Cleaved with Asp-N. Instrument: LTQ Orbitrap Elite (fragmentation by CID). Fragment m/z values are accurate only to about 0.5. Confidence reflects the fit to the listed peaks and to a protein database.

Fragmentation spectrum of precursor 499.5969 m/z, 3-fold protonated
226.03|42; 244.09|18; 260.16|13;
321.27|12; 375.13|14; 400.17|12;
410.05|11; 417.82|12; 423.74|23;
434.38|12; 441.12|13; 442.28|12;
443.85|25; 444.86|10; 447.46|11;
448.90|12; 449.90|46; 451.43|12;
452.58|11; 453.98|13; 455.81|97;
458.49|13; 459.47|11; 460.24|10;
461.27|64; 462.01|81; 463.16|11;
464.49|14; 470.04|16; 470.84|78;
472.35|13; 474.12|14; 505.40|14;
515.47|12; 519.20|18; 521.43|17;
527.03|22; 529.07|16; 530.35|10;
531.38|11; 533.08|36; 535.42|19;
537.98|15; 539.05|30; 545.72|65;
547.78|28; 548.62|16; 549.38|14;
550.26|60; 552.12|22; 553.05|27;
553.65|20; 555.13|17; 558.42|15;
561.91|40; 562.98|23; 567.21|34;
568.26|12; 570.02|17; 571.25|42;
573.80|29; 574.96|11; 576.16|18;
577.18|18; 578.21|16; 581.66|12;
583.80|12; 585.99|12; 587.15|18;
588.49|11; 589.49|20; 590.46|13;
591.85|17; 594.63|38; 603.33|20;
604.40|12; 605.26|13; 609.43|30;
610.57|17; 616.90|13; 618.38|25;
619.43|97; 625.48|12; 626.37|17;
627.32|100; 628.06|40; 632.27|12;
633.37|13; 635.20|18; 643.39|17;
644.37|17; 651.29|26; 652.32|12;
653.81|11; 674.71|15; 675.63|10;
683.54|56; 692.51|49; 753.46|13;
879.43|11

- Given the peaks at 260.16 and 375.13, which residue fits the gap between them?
  Gap 114.97: aspartate (D), residue mass 115.03.

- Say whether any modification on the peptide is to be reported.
  The answer is no.

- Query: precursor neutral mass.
  By the relation M = (m/z − 1.00728) × 3, M is 1495.769 Da.

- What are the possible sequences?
  DKSRVMEYIDKL
Conf.: high, 99%

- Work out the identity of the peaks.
  b2 or b4++ 244.09; y2 260.16; y3 375.13; b7++ 423.74; y11+++ 461.27; b8++ 505.40; b9++ 561.91; y9++ 583.80; b10++ 619.43; y10++ 627.32; y5 651.29; y5 iso1 652.32; b11++ 683.54

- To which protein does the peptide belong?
  Probable clathrin heavy chain (chc1, Q10161), residues 1032 to 1043.

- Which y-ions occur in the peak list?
  y2, y3, y5, y9, y10 and y11.

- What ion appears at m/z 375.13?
  m/z 375.13 = y3; the last 3 residues (DKL), charge 1+.